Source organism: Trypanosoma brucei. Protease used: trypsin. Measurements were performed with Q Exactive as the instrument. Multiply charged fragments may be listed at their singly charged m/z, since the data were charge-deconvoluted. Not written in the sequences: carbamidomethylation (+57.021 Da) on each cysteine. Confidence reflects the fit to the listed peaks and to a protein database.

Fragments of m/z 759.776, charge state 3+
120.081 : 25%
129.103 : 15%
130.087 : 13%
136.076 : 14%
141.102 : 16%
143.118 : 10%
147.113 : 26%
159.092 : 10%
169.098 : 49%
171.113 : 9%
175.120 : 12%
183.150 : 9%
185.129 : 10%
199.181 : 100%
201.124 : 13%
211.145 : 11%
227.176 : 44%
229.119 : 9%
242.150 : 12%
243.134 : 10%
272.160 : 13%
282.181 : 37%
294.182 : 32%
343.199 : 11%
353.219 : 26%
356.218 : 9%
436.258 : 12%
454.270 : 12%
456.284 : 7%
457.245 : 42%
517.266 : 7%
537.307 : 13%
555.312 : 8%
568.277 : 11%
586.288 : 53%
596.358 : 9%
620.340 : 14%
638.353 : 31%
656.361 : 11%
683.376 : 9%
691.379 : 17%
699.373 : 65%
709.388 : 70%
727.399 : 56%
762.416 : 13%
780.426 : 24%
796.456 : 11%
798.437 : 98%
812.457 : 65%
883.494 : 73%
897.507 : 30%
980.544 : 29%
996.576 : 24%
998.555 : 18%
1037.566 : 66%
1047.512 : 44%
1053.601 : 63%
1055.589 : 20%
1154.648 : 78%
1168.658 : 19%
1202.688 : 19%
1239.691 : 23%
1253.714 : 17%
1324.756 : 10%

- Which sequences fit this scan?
  IIPAIATTTAAVTGLALIEYFK, 0.99

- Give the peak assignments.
  120.081 = immonium F; 129.103 = y1-H2O; 130.087 = y1-NH3; 136.076 = immonium Y; 141.102 = PA-CO internal; 143.118 = AV-CO internal; 147.113 = y1; 169.098 = PA internal; 171.113 = AV internal; 183.150 = IP-CO internal; 185.129 = AI internal; 199.181 = a2; 201.124 = VT internal; 211.145 = IP internal; 227.176 = b2; 242.150 = AAV internal; 243.134 = IE internal; 272.160 = AVT internal; 282.181 = IPA internal; 294.182 = y2; 343.199 = TAAV internal; 353.219 = PAIA internal; 356.218 = LIE internal; 454.270 = PAIAT internal; 457.245 = y3; 555.312 = PAIATT internal; 568.277 = y4-H2O; 586.288 = y4; 699.373 = y5; 812.457 = y6; 883.494 = y7; 996.576 = y8; 1053.601 = y9; 1154.648 = y10; 1253.714 = y11; 1324.756 = y12

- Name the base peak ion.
  The identity of the m/z 199.181 peak is a2: the first 2 residues (II), charge 1+, minus CO.

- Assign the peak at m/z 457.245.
  Peak at m/z 457.245, assigned y3: the last 3 residues (YFK), charge 1+.

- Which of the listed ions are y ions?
  y1, y2, y3, y4, y5, y6, y7, y8, y9, y10, y11 and y12.

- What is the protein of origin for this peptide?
  Ubiquitin-like 1-activating enzyme E1A (Tb09.211.3610, Q38DE8), residues 1009 to 1030.